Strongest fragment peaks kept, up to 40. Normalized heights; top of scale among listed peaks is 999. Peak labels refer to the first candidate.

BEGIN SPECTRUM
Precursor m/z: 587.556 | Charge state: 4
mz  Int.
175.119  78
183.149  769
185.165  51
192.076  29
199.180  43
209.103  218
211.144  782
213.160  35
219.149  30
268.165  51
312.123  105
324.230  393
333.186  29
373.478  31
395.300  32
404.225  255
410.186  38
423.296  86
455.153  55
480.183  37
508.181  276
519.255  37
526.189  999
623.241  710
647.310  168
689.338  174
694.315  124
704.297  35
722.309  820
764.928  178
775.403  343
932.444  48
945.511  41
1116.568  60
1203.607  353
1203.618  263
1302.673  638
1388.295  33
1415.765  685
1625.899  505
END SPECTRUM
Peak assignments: 175.119 = y1; 183.149 = internal PL-CO; 185.165 = internal LV-CO; 209.103 = b2; 211.144 = internal PL; 213.160 = internal LV; 312.123 = b6++; 324.230 = internal PLL; 333.186 = y3; 404.225 = y4; 410.186 = b8++; 423.296 = internal VPLL; 455.153 = internal HSDD; 508.181 = b5-H2O; 519.255 = y5; 526.189 = b5; 623.241 = b6; 647.310 = y6; 694.315 = a7; 704.297 = b7-H2O; 722.309 = b7; 764.928 = y15++; 775.403 = y7; 932.444 = b9; 945.511 = y9; 1116.568 = y11; 1203.607 = y12; 1302.673 = y13; 1415.765 = y14; 1625.899 = y16
Top candidate: AHSDDPVPLLVSGNGIKQDASAR
ID confidence: 99%
Mods: none; Chemical formula: C99H163N31O35; Calculated monoisotopic mass: 2346.1928 Da; Intensity explained: 93%; Bonds covered: 16 of 22; Observed mass: 2346.195 Da; Order not fixed by the main ion series: A1-H2, S3-D5, G13-N14, G15-I16, S21-A22

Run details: Taxonomy: Nitrososphaera viennensis EN76. Sample conditions: strain: EN76; material: cells; treatment: copper limitation (TETA chelator); time: 13 days; extract: TRIzol protein extract. Digestion enzyme: trypsin. The measurements were made on Q Exactive Plus. Fragments with a clear isotope pattern were recalculated as singly charged ions.